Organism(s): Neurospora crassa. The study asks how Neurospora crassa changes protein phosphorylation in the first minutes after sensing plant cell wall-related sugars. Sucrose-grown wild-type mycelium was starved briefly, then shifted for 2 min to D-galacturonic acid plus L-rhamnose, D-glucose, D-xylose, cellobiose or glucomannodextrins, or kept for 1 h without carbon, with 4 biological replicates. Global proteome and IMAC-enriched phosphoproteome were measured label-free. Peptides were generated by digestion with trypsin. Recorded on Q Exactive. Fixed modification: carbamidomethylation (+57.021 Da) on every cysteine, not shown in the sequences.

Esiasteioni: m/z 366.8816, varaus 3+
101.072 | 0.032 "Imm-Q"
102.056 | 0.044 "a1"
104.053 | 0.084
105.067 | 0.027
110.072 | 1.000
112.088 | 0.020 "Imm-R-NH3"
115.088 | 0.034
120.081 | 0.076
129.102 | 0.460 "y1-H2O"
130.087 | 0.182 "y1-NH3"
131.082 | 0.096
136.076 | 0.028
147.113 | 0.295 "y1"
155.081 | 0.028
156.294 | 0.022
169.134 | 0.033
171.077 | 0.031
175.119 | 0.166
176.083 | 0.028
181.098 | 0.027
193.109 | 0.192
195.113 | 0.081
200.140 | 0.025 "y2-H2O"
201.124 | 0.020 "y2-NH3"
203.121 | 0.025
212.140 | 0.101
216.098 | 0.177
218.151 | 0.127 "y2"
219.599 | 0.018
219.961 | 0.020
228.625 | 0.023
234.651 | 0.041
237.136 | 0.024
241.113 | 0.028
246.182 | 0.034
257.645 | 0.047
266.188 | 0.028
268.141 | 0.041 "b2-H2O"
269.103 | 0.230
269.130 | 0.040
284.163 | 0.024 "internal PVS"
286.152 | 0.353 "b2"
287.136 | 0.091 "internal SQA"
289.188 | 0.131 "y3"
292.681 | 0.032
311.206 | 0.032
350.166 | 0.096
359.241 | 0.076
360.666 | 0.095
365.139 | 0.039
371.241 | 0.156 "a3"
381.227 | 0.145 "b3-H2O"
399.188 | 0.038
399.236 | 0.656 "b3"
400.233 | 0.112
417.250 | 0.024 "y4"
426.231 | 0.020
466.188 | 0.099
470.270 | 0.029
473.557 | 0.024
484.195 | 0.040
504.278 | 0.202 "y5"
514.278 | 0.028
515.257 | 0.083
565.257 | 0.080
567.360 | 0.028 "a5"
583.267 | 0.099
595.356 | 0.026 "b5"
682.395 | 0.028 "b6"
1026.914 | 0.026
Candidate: ERIPVSQAAK 99%
PTMs: none
Formula: C47H83N15O15
Monoisotopic mass: 1097.6193 Da
Error: +3.3 ppm
Stretches of unproven order: E1-R2, P4-V5